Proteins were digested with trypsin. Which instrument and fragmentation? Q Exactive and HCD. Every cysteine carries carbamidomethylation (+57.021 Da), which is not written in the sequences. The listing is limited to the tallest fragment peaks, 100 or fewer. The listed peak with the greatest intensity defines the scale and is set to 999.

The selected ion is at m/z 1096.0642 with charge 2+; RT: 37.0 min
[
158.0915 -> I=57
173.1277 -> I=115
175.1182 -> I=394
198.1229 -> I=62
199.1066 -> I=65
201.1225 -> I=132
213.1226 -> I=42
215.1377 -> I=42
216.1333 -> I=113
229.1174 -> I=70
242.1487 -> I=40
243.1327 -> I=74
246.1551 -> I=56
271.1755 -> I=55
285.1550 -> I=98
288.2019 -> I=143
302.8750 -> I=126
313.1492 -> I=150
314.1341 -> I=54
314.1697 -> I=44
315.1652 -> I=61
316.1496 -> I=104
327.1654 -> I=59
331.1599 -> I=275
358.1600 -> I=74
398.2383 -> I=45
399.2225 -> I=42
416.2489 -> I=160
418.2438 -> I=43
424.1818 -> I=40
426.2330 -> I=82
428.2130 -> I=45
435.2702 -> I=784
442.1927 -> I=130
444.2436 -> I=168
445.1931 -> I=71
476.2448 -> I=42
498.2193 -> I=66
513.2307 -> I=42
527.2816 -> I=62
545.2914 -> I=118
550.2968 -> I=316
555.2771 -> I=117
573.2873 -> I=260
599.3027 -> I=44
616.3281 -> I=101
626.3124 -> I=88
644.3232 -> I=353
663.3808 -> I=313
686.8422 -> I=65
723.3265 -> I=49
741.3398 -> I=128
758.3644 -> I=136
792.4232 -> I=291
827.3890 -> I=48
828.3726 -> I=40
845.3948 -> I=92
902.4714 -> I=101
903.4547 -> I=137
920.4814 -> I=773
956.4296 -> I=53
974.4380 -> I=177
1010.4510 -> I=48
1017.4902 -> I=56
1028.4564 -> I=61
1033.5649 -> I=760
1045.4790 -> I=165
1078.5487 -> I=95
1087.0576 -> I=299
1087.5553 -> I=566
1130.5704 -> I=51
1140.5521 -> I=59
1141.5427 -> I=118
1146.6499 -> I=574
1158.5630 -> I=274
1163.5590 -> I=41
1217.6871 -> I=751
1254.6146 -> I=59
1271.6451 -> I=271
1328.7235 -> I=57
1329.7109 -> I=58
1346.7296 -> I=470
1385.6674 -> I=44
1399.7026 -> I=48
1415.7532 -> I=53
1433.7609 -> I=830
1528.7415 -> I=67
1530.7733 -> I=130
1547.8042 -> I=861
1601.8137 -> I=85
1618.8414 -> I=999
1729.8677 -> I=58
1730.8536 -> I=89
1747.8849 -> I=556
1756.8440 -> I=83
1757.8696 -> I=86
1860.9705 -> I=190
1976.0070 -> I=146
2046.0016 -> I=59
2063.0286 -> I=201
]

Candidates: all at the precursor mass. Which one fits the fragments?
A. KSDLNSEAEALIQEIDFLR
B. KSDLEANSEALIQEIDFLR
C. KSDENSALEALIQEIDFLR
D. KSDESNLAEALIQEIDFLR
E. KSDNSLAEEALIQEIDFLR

Choice B, KSDLEANSEALIQEIDFLR. Match counts for b and y ions: 26 for A, 32 for B, 24 for C, 24 for D and 24 for E.

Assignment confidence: secure
Peak identities:
- 1618.8414: y14
- 1547.8042: y13
- 1433.7609: y12
- 435.2702: y3
- 920.4814: y7
- 1033.5649: y8
- 1217.6871: y10
- 1146.6499: y9
- 1087.5553: precursor-NH3^2
- 1747.8849: y15
- 1346.7296: y11
- 175.1182: y1
- 644.3232: b6
- 550.2968: y4
- 663.3808: y5
- 1087.0576: precursor-H2O^2
- 792.4232: y6
- 331.1599: b3
- 1158.5630: b11
- 1271.6451: b12
- 573.2873: b5
- 2063.0286: y18
- 1860.9705: y16
- 974.4380: b9
- 444.2436: b4
- 1045.4790: b10
- 416.2489: a4
- 313.1492: b3-H2O
- 1976.0070: y17
- 288.2019: y2
- 903.4547: y7-NH3
- 758.3644: b7
- 201.1225: internal-DL-CO
- 1530.7733: y13-NH3
- 741.3398: b7-NH3
- 1141.5427: b11-NH3
- 545.2914: a5
- 555.2771: b5-H2O
- 216.1333: b2
- 316.1496: internal-SDL
- 616.3281: a6
- 902.4714: y7-H2O
- 845.3948: b8
- 1730.8536: y15-NH3
- 626.3124: b6-H2O
- 1601.8137: y14-NH3
- 1756.8440: b16
- 426.2330: b4-H2O
- 358.1600: internal-DLE
- 243.1327: internal-LE
- 445.1931: internal-SDLE
- 229.1174: internal-DL
- 1528.7415: b14
- 199.1066: b2-NH3
- 198.1229: b2-H2O
- 1028.4564: b10-NH3
- 1140.5521: b11-H2O
- 1254.6146: b12-NH3
- 2046.0016: y18-NH3
- 1329.7109: y11-NH3
- 1729.8677: y15-H2O
- 158.0915: y1-NH3
- 1328.7235: y11-H2O
- 271.1755: y2-NH3
- 314.1341: b3-NH3
- 956.4296: b9-H2O
- 1415.7532: y12-H2O
- 1130.5704: a11
- 827.3890: b8-H2O
- 1399.7026: b13
- 428.2130: internal-LEAN
- 314.1697: internal-LEA
- 418.2438: y3-NH3
- 215.1377: internal-LE-CO
- 828.3726: b8-NH3
- 242.1487: internal-IQ